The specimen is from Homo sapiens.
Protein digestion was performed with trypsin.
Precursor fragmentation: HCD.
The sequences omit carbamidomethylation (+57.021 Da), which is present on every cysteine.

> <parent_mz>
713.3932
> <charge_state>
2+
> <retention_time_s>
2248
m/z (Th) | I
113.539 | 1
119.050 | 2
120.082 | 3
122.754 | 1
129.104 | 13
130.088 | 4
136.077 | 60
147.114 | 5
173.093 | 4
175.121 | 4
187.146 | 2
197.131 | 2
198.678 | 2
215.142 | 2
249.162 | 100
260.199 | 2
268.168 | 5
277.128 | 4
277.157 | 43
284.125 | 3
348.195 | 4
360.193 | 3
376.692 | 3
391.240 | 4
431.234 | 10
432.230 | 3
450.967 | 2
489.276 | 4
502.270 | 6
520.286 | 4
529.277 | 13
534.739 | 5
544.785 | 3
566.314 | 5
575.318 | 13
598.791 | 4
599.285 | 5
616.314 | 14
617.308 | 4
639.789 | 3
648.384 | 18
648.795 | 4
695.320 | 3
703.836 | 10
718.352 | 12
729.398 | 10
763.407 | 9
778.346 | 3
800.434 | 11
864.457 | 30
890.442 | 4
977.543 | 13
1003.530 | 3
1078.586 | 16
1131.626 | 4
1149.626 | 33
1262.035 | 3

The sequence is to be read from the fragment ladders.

Since the precursor at m/z 713.3932 has charge 2+, its neutral mass is 1424.772 Da.

Reading from the C-terminal end, the y series starts at water plus a proton (19.018):
y1 147.114: +128.096 = K
y2 260.199: +113.085 = L/I
y3 391.240: +131.041 = M
y4 520.286: +129.046 = E
y5 648.384: +128.098 = K
y6 763.407: +115.023 = D
y7 864.457: +101.050 = T
y8 977.543: +113.086 = L/I
y9 1078.586: +101.043 = T
y10 1149.626: +71.040 = A
Last y -> MH+ (whole peptide): 276.15 = a mass that would fit L/I + Y

b-ion series, N-terminus onward, starting at 1.007 (a proton):
b2 277.157: +276.150 = a mass that would fit L/I + Y
b3 348.195: +71.038 = A

So far the sequence reads <276.150>ATLTDKEMLK, with masses in place of the unread parts. Leu and Ile weigh the same, so both are written L.

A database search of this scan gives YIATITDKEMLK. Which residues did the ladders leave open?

276.150 = YI (calculated 276.147)
Whole peptide: calculated 1424.759 Da, measured 1424.772.

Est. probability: 99%
Interpreted peaks: 129.104 y1-H2O; 130.088 y1-NH3; 136.077 imm. Y; 147.114 y1; 173.093 internal-AT; 187.146 internal-TI-CO; 197.131 internal-TI-H2O; 215.142 internal-TI; 249.162 a2; 260.199 y2; 277.157 b2; 348.195 b3; 391.240 y3; 431.234 b4-H2O; 489.276 y8²⁺; 502.270 y4-H2O; 520.286 y4; 566.314 y10-H2O²⁺; 575.318 y10²⁺; 648.384 y5; 763.407 y6; 864.457 y7; 977.543 y8; 1078.586 y9; 1131.626 y10-H2O; 1149.626 y10